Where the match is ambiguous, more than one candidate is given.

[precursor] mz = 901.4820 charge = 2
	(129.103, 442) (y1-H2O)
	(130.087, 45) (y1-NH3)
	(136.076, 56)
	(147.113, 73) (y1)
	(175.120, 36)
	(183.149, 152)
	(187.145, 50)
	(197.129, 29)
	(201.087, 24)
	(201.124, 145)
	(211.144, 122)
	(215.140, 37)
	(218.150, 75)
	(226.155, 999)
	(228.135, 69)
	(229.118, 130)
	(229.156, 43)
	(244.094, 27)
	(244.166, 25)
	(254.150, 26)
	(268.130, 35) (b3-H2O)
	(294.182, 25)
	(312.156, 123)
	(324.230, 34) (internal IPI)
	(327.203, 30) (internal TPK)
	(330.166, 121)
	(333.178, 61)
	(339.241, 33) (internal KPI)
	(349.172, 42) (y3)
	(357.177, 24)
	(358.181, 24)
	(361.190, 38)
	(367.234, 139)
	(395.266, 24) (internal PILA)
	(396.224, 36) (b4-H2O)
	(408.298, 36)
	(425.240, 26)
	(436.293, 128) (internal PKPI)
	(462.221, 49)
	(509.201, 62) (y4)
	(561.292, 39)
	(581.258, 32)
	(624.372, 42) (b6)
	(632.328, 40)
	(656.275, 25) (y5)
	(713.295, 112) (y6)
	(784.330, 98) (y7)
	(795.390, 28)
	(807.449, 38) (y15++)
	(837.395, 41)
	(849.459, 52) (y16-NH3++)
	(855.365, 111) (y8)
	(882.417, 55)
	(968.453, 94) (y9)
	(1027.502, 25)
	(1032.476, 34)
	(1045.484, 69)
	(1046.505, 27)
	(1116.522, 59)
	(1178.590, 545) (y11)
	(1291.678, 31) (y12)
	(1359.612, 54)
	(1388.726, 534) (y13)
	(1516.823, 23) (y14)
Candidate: STPKPIPILAAGFC[Carbamidomethyl]SDK (confidence 99%)
Elemental formula: C81H132N20O24S
Precursor error: +2.8 ppm
Share of listed intensity explained: 46%
Protein: WD repeat-containing protein 43 (WDR43, Q15061)
Residues: 328-344
Taxon: Homo sapiens

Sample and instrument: Material from Homo sapiens was analysed. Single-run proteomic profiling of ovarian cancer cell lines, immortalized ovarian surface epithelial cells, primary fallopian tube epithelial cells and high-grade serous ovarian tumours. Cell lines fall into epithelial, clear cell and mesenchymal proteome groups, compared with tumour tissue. Experimental condition: material: cell line; strain: CAOV3. The proteins underwent trypsin digestion. How were the ions fragmented? By HCD.